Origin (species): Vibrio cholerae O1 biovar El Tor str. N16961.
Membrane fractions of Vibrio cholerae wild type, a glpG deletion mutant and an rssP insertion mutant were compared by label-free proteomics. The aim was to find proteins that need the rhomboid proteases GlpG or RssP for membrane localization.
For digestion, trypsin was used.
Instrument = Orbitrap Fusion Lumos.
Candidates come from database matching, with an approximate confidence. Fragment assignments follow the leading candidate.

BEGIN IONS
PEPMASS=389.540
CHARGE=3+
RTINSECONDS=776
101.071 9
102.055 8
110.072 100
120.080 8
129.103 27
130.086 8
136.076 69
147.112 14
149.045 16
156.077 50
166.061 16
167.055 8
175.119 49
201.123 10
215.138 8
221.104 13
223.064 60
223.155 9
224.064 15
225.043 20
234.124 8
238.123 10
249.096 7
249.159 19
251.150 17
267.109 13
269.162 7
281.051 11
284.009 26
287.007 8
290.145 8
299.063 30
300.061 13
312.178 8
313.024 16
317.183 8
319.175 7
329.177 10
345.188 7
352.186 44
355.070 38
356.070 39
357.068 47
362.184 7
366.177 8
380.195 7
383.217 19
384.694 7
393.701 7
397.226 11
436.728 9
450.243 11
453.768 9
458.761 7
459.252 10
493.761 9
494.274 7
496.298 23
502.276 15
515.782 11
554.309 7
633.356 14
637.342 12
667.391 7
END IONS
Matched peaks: y1 +R (175.119), y2 +H (312.178), y3 +A (383.217), y4 +L (496.298), y5 +H (633.356), y5^2+ (317.183), y8^2+ +IEQ (502.276), y7-18^2+ (436.728), y8-17^2+ (493.761), a2 (249.159), QHLA internal (450.243), Imm-Q (101.071), Imm-E (102.055), Imm-H (110.072), Imm-Y (136.076)
Hits:
  YIEQHLAHR (0.99)
Mods: none
Source protein: Transcriptional regulator, AraC/XylS family (VC_A1074, Q9KKM9)